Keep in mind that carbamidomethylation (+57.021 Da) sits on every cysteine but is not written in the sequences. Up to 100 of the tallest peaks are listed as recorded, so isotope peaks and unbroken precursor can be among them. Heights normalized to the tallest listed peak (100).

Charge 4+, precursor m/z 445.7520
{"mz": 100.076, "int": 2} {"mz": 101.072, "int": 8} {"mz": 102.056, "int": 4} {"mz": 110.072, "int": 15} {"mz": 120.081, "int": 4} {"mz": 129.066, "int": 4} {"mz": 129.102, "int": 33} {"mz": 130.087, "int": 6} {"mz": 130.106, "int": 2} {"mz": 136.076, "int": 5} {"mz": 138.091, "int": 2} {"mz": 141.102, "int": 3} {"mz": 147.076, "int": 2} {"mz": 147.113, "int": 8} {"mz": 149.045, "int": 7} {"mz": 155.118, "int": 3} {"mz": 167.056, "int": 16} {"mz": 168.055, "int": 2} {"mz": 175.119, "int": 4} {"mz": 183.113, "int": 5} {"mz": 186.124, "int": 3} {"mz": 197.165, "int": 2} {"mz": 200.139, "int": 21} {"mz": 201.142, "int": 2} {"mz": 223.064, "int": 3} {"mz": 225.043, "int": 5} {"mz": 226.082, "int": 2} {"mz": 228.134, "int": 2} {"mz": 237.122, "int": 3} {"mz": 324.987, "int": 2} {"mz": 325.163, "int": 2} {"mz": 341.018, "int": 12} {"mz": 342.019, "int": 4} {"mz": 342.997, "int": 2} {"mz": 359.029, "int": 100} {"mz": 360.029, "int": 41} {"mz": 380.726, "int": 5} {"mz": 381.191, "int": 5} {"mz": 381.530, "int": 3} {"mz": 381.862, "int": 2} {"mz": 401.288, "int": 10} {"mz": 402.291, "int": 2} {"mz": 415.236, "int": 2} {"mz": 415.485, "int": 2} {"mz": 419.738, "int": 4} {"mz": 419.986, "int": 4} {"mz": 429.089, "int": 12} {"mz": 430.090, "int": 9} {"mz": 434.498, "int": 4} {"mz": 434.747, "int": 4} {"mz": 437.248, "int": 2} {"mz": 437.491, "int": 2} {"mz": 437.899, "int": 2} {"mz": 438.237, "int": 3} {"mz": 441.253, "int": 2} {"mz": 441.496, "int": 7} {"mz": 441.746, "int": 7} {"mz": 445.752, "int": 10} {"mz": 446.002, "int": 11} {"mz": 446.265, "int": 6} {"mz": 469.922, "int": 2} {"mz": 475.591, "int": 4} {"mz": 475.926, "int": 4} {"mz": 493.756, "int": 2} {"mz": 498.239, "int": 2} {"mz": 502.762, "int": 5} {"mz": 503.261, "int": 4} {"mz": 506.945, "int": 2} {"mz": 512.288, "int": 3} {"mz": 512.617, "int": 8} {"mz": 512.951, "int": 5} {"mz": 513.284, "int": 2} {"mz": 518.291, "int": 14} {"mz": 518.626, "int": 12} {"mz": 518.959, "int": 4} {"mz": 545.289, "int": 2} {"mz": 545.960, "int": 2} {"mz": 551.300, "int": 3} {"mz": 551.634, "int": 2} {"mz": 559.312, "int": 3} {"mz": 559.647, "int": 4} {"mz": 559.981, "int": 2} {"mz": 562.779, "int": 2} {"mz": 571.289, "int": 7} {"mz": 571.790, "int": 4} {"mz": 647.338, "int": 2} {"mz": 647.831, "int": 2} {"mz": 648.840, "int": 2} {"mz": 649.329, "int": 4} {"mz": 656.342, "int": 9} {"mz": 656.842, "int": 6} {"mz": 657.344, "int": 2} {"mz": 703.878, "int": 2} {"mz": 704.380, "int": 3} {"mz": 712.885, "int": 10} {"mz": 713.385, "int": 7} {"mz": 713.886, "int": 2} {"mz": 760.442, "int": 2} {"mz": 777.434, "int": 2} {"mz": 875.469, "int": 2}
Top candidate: NIKLGIHEDSQNRKK
Confidence: 0.99
Close rivals: none close
Modified residues: none | Formula: C75H130N26O24 | Monoisotopic mass: 1778.9751 Da | Mass error: +2.1 ppm | Share of listed intensity explained: 43% | Bonds covered: 8 of 14 | Protein's organism: Homo sapiens | Neutral mass: 1778.979 Da
Assigned peaks: immonium Q (101.07), immonium E (102.06), immonium H (110.07), y1-H2O (129.10), y1-NH3 (130.09), y1-H2O M+1 (130.11), y1 (147.11), a2 (200.14), a2 M+1 (201.14), b2 (228.13), y6²⁺ (380.73), y9³⁺ (381.19), y11³⁺ (437.90), y7²⁺ (438.24), prec-H2O⁴⁺ (441.25), prec-NH3⁴⁺ (441.50), prec-NH3⁴⁺ M+1 (441.75), prec⁴⁺ (445.75), prec⁴⁺ M+1 (446.00), y12³⁺ (475.59), y12³⁺ M+1 (475.93), y8-H2O²⁺ (493.76), y8²⁺ (502.76), y8²⁺ M+1 (503.26), y13³⁺ (518.29), y13³⁺ M+1 (518.63), y13³⁺ M+2 (518.96), y9-NH3²⁺ (562.78), y9²⁺ (571.29), y9²⁺ M+1 (571.79), y11-H2O²⁺ (647.34), y11-NH3²⁺ (647.83), y11²⁺ (656.34), y11²⁺ M+1 (656.84), y11²⁺ M+2 (657.34), y12-H2O²⁺ (703.88), y12-NH3²⁺ (704.38), y12²⁺ (712.89), y12²⁺ M+1 (713.39), y12²⁺ M+2 (713.89), y6 (760.44), y7 (875.47)

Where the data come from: Organism: Homo sapiens. Conditions of this sample: strain: HEK293T; medium: DMEM with 10% fetal calf serum and 2 mM glutamine; method: Q Exactive, HCD, label-free. Enzyme used for proteolysis: trypsin. Fragmented using HCD.